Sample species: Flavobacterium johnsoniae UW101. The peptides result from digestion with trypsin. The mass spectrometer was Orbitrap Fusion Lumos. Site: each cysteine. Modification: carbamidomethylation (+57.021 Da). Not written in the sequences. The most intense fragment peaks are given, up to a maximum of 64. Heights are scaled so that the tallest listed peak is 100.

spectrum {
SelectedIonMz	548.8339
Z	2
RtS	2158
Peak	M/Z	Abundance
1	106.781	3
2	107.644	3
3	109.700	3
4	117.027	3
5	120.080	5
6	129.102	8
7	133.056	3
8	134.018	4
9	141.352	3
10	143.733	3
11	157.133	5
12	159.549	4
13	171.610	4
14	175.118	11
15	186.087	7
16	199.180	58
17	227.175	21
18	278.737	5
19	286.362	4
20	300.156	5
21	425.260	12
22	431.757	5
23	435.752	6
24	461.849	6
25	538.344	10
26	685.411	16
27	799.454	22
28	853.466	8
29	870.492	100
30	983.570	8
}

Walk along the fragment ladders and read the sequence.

Precursor at m/z 548.8339 and 2+, hence neutral mass 1095.653 Da.

y ions in order from the C-terminus, measured from water plus a proton (19.018):
y1 175.118: +156.100 = R
y3 425.260: +250.142 = perhaps H + L/I (order unknown)
y4 538.344: +113.084 = L/I
y5 685.411: +147.067 = F
y6 799.454: +114.043 = N
y7 870.492: +71.038 = A
y8 983.570: +113.078 = L/I
Between the last y ion and the whole peptide (MH+): 113.09 = L/I

These steps get as far as LLANFL[250.142 Da]R, leaving the gaps open. L is written for L/I.

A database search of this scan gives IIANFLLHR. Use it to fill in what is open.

The gap of 250.142 is LH, calculated 250.143.
The whole peptide comes to 1095.655 Da, against 1095.653 measured.

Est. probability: 0.99
Marked peaks:
- y7, 870.492
- a2, 199.180
- y6, 799.454
- b2, 227.175
- y5, 685.411
- y3, 425.260
- y1, 175.118
- y4, 538.344
- y7-17, 853.466
- y8, 983.570
- int AN, 186.087
- y7^2, 435.752
- F immonium, 120.080